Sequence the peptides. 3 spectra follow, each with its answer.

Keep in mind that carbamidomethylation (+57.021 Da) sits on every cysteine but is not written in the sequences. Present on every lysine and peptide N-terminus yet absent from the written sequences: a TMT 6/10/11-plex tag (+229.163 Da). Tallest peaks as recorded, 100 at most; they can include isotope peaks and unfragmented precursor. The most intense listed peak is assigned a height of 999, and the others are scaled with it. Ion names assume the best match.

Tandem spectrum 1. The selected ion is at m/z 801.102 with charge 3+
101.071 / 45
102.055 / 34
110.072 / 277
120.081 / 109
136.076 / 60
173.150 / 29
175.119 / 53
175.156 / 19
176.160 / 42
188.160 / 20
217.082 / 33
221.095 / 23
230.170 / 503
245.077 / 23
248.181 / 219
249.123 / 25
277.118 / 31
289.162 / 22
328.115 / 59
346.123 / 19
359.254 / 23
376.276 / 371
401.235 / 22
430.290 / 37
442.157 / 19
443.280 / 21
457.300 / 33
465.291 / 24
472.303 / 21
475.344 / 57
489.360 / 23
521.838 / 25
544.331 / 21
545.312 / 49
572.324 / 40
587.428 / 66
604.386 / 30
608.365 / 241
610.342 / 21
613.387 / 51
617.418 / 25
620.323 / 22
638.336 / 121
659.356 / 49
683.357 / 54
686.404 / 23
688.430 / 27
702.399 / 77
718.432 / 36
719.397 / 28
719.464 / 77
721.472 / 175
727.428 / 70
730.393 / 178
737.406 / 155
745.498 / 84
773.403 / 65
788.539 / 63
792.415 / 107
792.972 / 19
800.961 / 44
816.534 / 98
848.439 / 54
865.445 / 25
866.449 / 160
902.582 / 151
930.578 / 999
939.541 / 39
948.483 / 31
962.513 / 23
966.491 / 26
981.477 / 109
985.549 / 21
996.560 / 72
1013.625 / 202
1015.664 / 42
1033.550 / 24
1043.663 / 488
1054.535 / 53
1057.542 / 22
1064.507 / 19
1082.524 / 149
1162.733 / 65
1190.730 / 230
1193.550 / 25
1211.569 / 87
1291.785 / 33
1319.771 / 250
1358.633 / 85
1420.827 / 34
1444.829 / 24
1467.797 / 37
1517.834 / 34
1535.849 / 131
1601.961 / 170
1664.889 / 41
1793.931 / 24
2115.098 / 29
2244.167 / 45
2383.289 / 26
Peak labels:
* 102.055 = imm. E
* 120.081 = imm. F
* 217.082 = internal TD
* 230.170 = tag ion
* 245.077 = internal DE
* 249.123 = internal FE-CO
* 277.118 = internal FE
* 328.115 = internal ETD-H2O
* 346.123 = internal ETD
* 376.276 = y1
* 587.428 = b1
* 608.365 = y3
* 702.399 = b9-NH3²⁺
* 719.397 = y4-H2O
* 737.406 = y4
* 745.498 = b3
* 788.539 = a4
* 816.534 = b4
* 848.439 = y5-H2O
* 866.449 = y5
* 902.582 = a5
* 930.578 = b5
* 981.477 = y6
* 1015.664 = a6
* 1043.663 = b6
* 1064.507 = y7-H2O
* 1082.524 = y7
* 1162.733 = a7
* 1190.730 = b7
* 1193.550 = y8-H2O
* 1211.569 = y8
* 1291.785 = a8
* 1319.771 = b8
* 1358.633 = y9
* 1420.827 = b9
* 1517.834 = b10-H2O
* 1535.849 = b10
* 1664.889 = b11
* 1793.931 = b12
Candidate: KASANIFETDEETMK (0.99)
Order not fixed by the main ion series: A2-S3, T13-M14

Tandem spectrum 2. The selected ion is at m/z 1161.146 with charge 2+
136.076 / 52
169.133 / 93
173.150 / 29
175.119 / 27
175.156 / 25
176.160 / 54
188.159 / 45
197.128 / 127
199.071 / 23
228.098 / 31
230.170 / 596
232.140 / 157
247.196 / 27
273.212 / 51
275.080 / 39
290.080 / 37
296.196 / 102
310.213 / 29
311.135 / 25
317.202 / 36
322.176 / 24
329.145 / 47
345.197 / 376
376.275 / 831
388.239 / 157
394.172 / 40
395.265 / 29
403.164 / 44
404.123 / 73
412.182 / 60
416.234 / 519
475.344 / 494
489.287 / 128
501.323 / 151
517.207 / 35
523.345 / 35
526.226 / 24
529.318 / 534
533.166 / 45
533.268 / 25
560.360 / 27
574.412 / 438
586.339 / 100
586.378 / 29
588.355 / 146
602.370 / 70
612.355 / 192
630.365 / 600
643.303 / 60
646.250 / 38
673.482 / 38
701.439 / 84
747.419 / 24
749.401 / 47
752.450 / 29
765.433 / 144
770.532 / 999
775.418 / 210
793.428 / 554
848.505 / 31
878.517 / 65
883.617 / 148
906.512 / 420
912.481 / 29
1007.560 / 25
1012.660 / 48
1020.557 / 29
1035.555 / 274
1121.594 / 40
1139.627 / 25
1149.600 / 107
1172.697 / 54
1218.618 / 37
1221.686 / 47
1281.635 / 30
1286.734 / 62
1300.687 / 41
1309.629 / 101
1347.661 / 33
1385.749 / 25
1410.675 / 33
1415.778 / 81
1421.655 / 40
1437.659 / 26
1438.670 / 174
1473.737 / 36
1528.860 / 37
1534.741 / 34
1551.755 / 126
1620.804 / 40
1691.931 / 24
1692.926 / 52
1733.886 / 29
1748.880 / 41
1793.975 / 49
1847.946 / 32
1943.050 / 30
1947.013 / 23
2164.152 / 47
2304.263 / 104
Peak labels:
* 136.076 = imm. Y
* 169.133 = internal PV-CO
* 197.128 = internal PV
* 230.170 = tag ion
* 275.080 = internal NC
* 290.080 = internal CE
* 296.196 = internal PVV
* 310.213 = internal LPV
* 317.202 = a1
* 345.197 = b1
* 376.275 = y1
* 388.239 = a2
* 395.265 = internal PVVV
* 403.164 = internal CEL
* 404.123 = internal ENC
* 416.234 = b2
* 475.344 = y2
* 501.323 = a3
* 517.207 = internal IENC
* 529.318 = b3
* 533.166 = internal ENCE
* 574.412 = y3
* 602.370 = a4
* 612.355 = b4-H2O
* 630.365 = b4
* 673.482 = y4
* 765.433 = a5
* 770.532 = y5
* 775.418 = b5-H2O
* 793.428 = b5
* 878.517 = a6
* 883.617 = y6
* 906.512 = b6
* 1007.560 = a7
* 1012.660 = y7
* 1035.555 = b7
* 1149.600 = b8
* 1172.697 = y8
* 1281.635 = a9
* 1286.734 = y9
* 1309.629 = b9
* 1410.675 = a10
* 1415.778 = y10
* 1421.655 = b10-NH3
* 1438.670 = b10
* 1528.860 = y11
* 1534.741 = b11-NH3
* 1551.755 = b11
* 1691.931 = y12
Candidate: DALTYIENCELPVVVK (0.99)
Protein match: Phosphoribosylamine--glycine ligase (purD, P65895); Species: Staphylococcus aureus; Order not fixed by the main ion series: none

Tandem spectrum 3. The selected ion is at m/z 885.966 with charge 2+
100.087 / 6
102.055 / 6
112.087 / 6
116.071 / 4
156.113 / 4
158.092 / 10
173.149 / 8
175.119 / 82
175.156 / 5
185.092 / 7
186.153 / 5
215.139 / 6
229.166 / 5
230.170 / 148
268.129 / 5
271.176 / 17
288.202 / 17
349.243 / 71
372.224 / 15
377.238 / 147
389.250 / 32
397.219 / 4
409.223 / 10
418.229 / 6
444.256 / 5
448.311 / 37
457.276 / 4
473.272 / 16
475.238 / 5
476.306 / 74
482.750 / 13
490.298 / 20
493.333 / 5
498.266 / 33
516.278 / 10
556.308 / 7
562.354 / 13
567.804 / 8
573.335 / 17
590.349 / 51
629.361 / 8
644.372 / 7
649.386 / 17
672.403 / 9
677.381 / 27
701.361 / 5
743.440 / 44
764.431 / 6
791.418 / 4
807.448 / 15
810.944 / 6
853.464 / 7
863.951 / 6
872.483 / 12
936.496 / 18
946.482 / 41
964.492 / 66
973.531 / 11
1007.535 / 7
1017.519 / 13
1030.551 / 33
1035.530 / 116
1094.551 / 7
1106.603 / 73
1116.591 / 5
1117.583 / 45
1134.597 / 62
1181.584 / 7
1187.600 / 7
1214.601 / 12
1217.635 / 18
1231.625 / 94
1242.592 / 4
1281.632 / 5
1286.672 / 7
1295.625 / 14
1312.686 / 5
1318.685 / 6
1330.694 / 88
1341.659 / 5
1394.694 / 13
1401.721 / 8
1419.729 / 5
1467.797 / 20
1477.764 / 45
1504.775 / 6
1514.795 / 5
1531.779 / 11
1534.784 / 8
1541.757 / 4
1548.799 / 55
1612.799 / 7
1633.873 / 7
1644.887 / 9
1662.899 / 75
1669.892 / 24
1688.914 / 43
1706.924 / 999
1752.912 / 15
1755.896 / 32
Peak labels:
* 102.055 = imm. E
* 112.087 = imm. R-NH3
* 158.092 = y1-NH3
* 175.119 = y1
* 230.170 = tag ion
* 271.176 = y2-NH3
* 288.202 = y2
* 349.243 = a1
* 372.224 = y3-NH3
* 377.238 = b1
* 389.250 = y3
* 448.311 = a2
* 473.272 = y4-NH3
* 476.306 = b2
* 490.298 = y4
* 562.354 = a3
* 573.335 = y5-CH4SO
* 590.349 = b3
* 649.386 = a4
* 672.403 = y6-CH4SO
* 677.381 = b4
* 743.440 = y7-CH4SO
* 872.483 = y8-CH4SO
* 936.496 = a7
* 946.482 = b7-H2O
* 964.492 = b7
* 973.531 = y9-CH4SO
* 1007.535 = a8
* 1017.519 = b8-H2O
* 1030.551 = y10-CH4SO
* 1035.530 = b8
* 1094.551 = y10
* 1106.603 = a9
* 1116.591 = b9-H2O
* 1117.583 = y11-CH4SO
* 1134.597 = b9
* 1181.584 = y11
* 1217.635 = b10-CH4SO
* 1231.625 = y12-CH4SO
* 1281.632 = b10
* 1295.625 = y12
* 1318.685 = b11-CH4SO
* 1330.694 = y13-CH4SO
* 1394.694 = y13
* 1419.729 = b12-CH4SO
Candidate: FVNSGTEAVM[Oxidation]TTIR (0.99)
Protein match: Glutamate-1-semialdehyde 2,1-aminomutase 2 (hemL2, Q99T15); Species: Staphylococcus aureus; Order not fixed by the main ion series: G5-E7

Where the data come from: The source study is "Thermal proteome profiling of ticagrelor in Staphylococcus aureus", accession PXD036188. organism=Staphylococcus aureus. Proteolysis was carried out with trypsin. Instrument of acquisition: Q Exactive.